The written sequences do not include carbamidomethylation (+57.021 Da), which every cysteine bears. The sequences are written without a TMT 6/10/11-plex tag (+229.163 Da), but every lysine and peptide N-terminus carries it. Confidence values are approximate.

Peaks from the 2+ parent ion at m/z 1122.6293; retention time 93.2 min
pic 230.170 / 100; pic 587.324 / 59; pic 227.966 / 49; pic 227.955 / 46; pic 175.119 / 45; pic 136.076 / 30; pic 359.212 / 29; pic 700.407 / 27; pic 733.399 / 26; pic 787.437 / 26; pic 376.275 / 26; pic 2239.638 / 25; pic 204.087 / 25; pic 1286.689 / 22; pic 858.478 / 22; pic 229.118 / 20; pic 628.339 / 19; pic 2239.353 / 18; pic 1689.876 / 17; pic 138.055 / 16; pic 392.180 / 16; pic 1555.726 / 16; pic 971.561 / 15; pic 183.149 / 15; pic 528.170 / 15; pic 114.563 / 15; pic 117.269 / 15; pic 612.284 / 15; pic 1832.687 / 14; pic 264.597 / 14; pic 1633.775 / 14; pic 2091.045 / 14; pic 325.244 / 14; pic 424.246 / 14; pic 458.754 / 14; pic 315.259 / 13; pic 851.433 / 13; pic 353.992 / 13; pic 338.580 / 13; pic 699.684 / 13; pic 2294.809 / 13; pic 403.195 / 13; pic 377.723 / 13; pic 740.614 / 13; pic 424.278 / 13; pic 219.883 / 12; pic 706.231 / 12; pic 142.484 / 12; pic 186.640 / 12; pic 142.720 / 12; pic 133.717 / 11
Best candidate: EVELSALAQDLINQDK - 99%
Modifications: only the fixed ones | Calculated mass: 2243.2415 Da | Precursor error: +1.1 ppm | Explained intensity: 33% | Bond coverage: 8 of 15 | From protein: Cell division cycle protein 27 homolog (Cdc27, Q9VS37) | Protein positions: 627-642 | Residues whose order the peaks leave open: V2-E3, A8-I12, N13-D15
Peak identities:
230.17	intact tag
359.21	b1
376.28	y1
587.32	b3
628.34	y9-H2O²⁺
700.41	b4
733.40	y4
787.44	b5
858.48	b6
971.56	b7

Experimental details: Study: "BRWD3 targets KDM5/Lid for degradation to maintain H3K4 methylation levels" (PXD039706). Sample from Drosophila melanogaster. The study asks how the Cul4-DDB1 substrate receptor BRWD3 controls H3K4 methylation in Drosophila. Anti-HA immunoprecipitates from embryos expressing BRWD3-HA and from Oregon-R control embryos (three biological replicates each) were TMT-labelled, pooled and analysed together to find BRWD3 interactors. Conditions of this sample: material: embryos; time: 18-24 h after egg laying; extract: anti-HA immunoprecipitation; mixed conditions: BRWD3-HA IP and Oregon-R control IP, 3 replicates each. enzyme=trypsin. Run on Orbitrap Fusion, fragmented with HCD.